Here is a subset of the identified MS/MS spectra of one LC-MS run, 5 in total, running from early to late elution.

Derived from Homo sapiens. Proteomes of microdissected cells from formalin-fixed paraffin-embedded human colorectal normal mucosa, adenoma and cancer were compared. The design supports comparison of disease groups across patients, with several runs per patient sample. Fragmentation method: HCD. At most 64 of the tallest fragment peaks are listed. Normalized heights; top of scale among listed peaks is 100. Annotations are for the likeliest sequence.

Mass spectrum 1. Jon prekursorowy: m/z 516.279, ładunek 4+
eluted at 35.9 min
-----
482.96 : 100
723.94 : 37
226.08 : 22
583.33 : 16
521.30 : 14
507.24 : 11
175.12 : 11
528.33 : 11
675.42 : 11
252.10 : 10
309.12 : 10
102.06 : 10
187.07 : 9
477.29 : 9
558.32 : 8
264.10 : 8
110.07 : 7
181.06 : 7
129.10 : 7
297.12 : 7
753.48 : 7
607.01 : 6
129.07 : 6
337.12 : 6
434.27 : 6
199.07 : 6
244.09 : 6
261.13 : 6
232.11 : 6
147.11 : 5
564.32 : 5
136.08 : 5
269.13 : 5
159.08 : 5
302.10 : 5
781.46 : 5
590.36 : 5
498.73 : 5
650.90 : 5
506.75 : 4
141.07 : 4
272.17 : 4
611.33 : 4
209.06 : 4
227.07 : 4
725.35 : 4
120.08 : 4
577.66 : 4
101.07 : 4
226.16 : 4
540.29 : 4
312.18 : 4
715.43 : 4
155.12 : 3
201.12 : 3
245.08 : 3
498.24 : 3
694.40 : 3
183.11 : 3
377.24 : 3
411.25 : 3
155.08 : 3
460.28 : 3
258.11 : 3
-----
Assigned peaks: {"imm. Q": 101.07, "a1": 102.06, "y1-18": 129.07, "internal PG": 155.08, "internal GE-28": 159.08, "internal GE": 187.07, "b2-18": 226.08, "internal PK": 226.16, "b2-17": 227.07, "b2": 244.09, "internal ED": 245.08, "internal AGE": 258.11, "b3-18": 297.12, "internal GED": 302.10, "y6^2+": 377.24, "y13^3+": 482.96, "y14^3+": 521.30, "y4": 528.33, "y15^3+": 564.32, "y16^3+": 583.33, "y10^2+": 590.36, "y17^3+": 607.01, "y12^2+": 675.42, "y13-17^2+": 715.43, "y13^2+": 723.94, "y6": 753.48, "y14^2+": 781.46}
ID: ENAGEDPGLARQAPKPRKQ
Conf.: 99%
Modified residues: none; Calculated monoisotopic mass: 2061.0715 Da; From protein: Dermcidin (DCD, P81605); Location: 43-61; Neutral mass: 2061.087 Da

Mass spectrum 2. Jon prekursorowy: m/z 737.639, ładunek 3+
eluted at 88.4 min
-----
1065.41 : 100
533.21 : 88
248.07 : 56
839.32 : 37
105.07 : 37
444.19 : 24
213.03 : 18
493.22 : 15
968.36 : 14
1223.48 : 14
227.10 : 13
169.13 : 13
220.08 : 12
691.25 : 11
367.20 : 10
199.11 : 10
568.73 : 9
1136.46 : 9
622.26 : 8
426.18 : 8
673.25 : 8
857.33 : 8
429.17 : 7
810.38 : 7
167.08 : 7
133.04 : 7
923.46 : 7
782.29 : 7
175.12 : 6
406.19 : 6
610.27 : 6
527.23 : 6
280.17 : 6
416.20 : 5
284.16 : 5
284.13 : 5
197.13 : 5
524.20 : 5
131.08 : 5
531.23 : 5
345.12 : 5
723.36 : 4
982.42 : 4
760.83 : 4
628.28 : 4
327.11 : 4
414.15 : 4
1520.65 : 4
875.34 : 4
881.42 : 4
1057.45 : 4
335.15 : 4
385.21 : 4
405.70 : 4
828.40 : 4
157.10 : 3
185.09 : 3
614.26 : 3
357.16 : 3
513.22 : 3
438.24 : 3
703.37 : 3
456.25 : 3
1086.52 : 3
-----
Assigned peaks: {"imm. C(cam)": 133.04, "internal PS-28": 157.10, "internal PS-18": 167.08, "internal PV-28": 169.13, "y1": 175.12, "internal PS": 185.09, "internal PV": 197.13, "internal PE-28": 199.11, "a2": 220.08, "internal PE": 227.10, "b2": 248.07, "internal PEG": 284.13, "internal PVS": 284.16, "b3-18": 327.11, "y2": 335.15, "b3": 345.12, "internal C(cam)PV": 357.16, "internal PSLS": 385.21, "y3": 406.19, "b4-18": 426.18, "b4": 444.19, "internal PSLSA": 456.25, "y4": 493.22, "b5-18": 513.22, "y9-18^2+": 524.20, "b5": 531.23, "y9^2+": 533.21, "y10^2+": 568.73, "y5": 622.26, "internal PVSC(cam)PS": 628.28, "b6-18": 673.25, "b6": 691.25, "y14^2+": 760.83, "y6": 782.29, "y7": 839.32, "b8-18": 857.33, "b8": 875.34, "y8": 968.36, "y18^2+": 982.42, "b10-18": 1057.45, "y9": 1065.41, "y10": 1136.46, "y11": 1223.48, "y14": 1520.65}
ID: SC(cam)PVSC(cam)PSLSAPEGC(cam)ESAC(cam)R
Conf.: 99%
Modified residues: carbamidomethylation on C2, carbamidomethylation on C6, carbamidomethylation on C15 and carbamidomethylation on C19; Calculated monoisotopic mass: 2209.8861 Da; From protein: IgGFc-binding protein (FCGBP, Q9Y6R7); Location: 4751-4770; Neutral mass: 2209.895 Da

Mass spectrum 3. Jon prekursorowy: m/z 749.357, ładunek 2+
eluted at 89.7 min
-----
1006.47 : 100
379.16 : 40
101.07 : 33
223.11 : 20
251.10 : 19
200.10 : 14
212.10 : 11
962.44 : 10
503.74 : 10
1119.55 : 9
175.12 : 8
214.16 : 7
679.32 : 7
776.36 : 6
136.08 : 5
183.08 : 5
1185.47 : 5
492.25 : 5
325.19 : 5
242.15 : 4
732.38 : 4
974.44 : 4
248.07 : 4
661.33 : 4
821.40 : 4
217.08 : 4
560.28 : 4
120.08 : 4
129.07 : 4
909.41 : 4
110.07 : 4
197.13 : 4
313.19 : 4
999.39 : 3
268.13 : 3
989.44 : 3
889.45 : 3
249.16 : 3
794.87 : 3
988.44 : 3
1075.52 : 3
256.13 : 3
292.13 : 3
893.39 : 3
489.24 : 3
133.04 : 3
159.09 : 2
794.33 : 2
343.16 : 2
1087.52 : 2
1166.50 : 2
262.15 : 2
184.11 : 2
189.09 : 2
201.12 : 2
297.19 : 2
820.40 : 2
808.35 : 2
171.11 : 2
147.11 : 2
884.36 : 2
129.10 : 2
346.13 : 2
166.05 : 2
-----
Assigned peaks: {"imm. Q": 101.07, "imm. Y": 136.08, "y1": 175.12, "internal QI-28": 214.16, "a2": 223.11, "internal QI": 242.15, "b2": 251.10, "internal YQ": 292.13, "b3": 379.16, "b4": 492.25, "y9^2+": 503.74, "y10^2+": 560.28, "y6": 679.32, "y7": 808.35, "y8": 909.41, "y9-18": 988.44, "y9-17": 989.44, "y9": 1006.47, "y10": 1119.55}
ID: SYQIPTENSMTAR
Conf.: 99%
Modified residues: none; Calculated monoisotopic mass: 1496.6929 Da; From protein: Desmoglein-2 (DSG2, Q14126); Location: 1060-1072; Neutral mass: 1496.699 Da

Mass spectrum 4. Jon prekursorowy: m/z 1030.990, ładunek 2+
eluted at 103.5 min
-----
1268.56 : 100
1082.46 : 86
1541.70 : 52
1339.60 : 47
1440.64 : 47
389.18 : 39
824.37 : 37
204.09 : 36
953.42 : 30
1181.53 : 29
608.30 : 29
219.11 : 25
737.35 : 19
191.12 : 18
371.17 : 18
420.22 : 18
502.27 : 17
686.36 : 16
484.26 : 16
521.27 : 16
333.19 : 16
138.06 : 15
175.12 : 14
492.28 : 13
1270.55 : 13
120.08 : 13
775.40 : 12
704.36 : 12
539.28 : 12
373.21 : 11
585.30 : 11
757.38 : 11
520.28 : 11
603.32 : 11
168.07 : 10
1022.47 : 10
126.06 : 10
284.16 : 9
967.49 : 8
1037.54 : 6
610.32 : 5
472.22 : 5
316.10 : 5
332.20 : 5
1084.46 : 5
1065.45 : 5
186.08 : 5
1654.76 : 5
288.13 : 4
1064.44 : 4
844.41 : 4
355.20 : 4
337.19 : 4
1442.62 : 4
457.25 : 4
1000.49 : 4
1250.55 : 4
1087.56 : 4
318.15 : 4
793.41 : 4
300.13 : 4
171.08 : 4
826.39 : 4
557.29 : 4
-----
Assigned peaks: {"imm. F": 120.08, "y1": 175.12, "a2": 191.12, "b2": 219.11, "b3-18": 288.13, "y3": 333.19, "b4-18": 389.18, "y4": 420.22, "a5": 492.28, "b5-18": 502.27, "b5": 520.28, "y5": 521.27, "b6-18": 603.32, "y6": 608.30, "b7-18": 704.36, "y7": 737.35, "b8-18": 775.40, "b8": 793.41, "y8": 824.37, "y9": 953.42, "precursor-17^2+": 1022.47, "y10-18": 1064.44, "y10-17": 1065.45, "y10": 1082.46, "y11": 1181.53, "y12-18": 1250.55, "y12": 1268.56, "y13": 1339.60, "y14": 1440.64, "y15": 1541.70}
ID: AFSTLTTASVEESESTSSAR
Conf.: 99%
Modified residues: none; Calculated monoisotopic mass: 2059.9546 Da; From protein: Lipopolysaccharide-responsive and beige-like anchor protein (LRBA, P50851); Location: 1582-1601; Neutral mass: 2059.965 Da

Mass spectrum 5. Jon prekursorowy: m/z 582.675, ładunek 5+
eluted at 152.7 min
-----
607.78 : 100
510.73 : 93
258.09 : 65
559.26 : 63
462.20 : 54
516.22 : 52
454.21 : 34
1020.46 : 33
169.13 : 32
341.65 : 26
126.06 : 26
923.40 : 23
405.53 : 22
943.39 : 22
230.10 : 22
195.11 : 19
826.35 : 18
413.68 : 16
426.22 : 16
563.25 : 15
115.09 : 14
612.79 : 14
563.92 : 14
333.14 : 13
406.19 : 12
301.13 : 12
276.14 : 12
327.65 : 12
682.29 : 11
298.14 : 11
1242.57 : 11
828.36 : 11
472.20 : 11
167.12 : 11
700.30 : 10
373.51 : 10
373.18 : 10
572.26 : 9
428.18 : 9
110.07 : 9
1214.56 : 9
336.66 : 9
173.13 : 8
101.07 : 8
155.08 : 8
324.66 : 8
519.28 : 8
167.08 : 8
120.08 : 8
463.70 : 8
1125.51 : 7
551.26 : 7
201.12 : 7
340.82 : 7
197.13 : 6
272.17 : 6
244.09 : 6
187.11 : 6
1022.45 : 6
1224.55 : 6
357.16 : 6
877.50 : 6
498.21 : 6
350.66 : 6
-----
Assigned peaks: {"imm. Q": 101.07, "imm. H": 110.07, "internal PP-28": 167.12, "internal VP-28": 169.13, "internal VT-28": 173.13, "internal PP": 195.11, "internal VP": 197.13, "internal VT": 201.12, "internal PC(cam)-28": 230.10, "internal QD": 244.09, "internal PC(cam)": 258.09, "y2": 272.17, "b2": 301.13, "y8^3+": 340.82, "b6-18^2+": 341.65, "b6^2+": 350.66, "internal VPC(cam)": 357.16, "y9^3+": 373.18, "y9^3+ isotope": 373.51, "y10^3+": 405.53, "y6^2+": 413.68, "internal PSQD": 428.18, "internal VPC(cam)P": 454.21, "y7^2+": 462.20, "b8^2+": 472.20, "b4-18": 498.21, "y8^2+": 510.73, "b4": 516.22, "internal PC(cam)PVP": 551.26, "y9^2+": 559.26, "b10-18^2+": 563.25, "b10^2+": 572.26, "y10^2+": 607.78, "b11-18^2+": 612.79, "b6-18": 682.29, "b6": 700.30, "y6": 826.35, "b7": 828.36, "y7": 923.40, "b8": 943.39, "y8": 1020.46, "b10-18": 1125.51, "y10": 1214.56, "b11": 1242.57}
ID: HYTNPSQDVTVPC(cam)PVPPPPPC(cam)C(cam)HPR
Conf.: 99%
Modified residues: carbamidomethylation on C13, carbamidomethylation on C21 and carbamidomethylation on C22; Calculated monoisotopic mass: 2908.3207 Da; Neutral mass: 2908.339 Da